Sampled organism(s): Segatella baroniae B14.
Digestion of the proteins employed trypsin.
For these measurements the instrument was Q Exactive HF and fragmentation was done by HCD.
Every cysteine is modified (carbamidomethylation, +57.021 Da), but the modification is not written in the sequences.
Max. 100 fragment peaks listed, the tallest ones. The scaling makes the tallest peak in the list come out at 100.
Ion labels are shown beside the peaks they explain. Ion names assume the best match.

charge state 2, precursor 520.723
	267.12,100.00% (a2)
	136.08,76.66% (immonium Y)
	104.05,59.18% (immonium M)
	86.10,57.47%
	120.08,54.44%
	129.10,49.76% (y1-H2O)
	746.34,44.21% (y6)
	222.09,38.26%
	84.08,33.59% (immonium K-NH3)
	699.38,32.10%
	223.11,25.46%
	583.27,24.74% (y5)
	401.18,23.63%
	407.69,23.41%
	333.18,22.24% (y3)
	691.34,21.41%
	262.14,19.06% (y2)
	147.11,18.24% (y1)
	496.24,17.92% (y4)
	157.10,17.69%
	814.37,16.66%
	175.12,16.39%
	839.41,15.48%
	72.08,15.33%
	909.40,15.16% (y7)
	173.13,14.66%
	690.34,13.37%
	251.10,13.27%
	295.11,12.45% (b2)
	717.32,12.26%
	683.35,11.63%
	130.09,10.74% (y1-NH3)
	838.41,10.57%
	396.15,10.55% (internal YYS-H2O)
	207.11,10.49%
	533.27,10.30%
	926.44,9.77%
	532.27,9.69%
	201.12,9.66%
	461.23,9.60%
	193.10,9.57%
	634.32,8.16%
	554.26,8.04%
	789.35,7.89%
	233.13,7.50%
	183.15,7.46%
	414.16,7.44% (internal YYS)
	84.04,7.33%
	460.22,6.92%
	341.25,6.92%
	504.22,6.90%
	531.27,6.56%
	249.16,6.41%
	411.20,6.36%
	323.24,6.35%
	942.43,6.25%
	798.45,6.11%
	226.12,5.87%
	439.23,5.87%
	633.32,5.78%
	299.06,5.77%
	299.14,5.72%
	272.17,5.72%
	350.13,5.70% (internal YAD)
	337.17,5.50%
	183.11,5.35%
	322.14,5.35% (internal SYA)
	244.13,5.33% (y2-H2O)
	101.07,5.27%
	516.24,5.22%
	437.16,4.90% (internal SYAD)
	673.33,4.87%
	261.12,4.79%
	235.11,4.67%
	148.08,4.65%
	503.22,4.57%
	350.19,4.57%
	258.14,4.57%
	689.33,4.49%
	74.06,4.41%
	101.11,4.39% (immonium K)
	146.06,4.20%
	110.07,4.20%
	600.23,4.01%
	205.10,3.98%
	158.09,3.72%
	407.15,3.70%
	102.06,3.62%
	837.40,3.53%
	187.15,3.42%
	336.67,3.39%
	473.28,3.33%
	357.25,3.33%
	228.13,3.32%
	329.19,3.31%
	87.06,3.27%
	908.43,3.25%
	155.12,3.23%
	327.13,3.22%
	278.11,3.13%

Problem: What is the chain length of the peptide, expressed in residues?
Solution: 8 residues.

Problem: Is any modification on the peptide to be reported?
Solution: No modification to report.

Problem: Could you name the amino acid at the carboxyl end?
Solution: Lysine, K.

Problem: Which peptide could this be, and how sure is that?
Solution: MYYSYADK [0.99]
Looks chimeric with: VGAPYDTYR (2+, m/z 521.25): 157.10: b2; 175.12: y1; 228.13: b3; 439.23: y3; 554.26: y4; 717.32: y5; 814.37: y6; 942.43: y8